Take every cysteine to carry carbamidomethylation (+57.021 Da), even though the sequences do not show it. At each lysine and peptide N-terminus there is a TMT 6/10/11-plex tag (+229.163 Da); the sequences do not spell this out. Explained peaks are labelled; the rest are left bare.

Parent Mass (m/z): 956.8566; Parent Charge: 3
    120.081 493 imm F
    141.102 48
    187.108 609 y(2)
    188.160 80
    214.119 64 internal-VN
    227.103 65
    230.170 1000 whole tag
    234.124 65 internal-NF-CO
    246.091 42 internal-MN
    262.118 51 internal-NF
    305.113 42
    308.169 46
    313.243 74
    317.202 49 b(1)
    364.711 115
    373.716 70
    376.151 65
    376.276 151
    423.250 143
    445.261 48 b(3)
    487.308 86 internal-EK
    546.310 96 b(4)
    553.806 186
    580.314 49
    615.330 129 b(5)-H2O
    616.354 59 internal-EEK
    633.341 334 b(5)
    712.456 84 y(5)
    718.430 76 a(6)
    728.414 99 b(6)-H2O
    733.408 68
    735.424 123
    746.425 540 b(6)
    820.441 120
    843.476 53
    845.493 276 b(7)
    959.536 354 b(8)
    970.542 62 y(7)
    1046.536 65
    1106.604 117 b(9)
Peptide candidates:
1. SAGTSLVNFFSSLMNLEEKPAPA | 90%
Modified residues: only the fixed ones; Monoisotopic mass: 2867.5145 Da; Mass error: +11.7 ppm; From protein: Apolipoprotein A-II (Apoa2, P09813); Species: Mus musculus; Observed mass: 2867.548 Da; Order not fixed by the main ion series: A2-G3, F10-L16, K19-A21, P22-A23

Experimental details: Species sampled: Mus musculus. Protease: trypsin. Spectra were acquired on Q Exactive HF.